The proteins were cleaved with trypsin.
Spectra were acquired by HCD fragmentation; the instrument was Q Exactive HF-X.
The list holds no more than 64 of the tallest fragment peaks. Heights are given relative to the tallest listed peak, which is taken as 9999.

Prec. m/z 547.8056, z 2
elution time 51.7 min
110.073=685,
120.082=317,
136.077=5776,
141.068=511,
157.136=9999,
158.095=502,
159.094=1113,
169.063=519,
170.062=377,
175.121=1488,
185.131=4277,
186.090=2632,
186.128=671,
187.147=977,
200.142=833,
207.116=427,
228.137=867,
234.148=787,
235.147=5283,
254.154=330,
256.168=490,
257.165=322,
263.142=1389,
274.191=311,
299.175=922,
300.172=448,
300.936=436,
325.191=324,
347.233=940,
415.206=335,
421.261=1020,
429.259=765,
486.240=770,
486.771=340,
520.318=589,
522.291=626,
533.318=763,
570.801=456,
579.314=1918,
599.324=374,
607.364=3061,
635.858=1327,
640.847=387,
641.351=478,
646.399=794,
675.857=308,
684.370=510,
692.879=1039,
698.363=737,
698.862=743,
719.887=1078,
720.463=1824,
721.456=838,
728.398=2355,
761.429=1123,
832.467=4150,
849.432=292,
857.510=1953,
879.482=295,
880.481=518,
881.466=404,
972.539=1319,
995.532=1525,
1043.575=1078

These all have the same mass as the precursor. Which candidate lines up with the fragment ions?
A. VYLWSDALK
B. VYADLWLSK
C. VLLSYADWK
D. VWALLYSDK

B; VYADLWLSK. Matched b and y ions per candidate: 3 for A, 8 for B, 1 for C and 1 for D.

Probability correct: 0.99
Fragment annotation: 136.077 imm(Y); 159.094 imm(W); 234.148 y2; 235.147 a2; 263.142 b2; 347.233 y3; 415.206 internal DLW; 486.240 internal ADLW; 533.318 y4; 646.399 y5; 761.429 y6; 832.467 y7; 995.532 y8
Probable co-eluting peptide: ALANLNADHLSVFVR/3 at m/z 547.31, with 175.121 y1; 185.131 b2; 256.168 b3; 274.191 y2; 421.261 y3; 607.364 y5; 857.510 y7; 972.539 y8; 1043.575 y9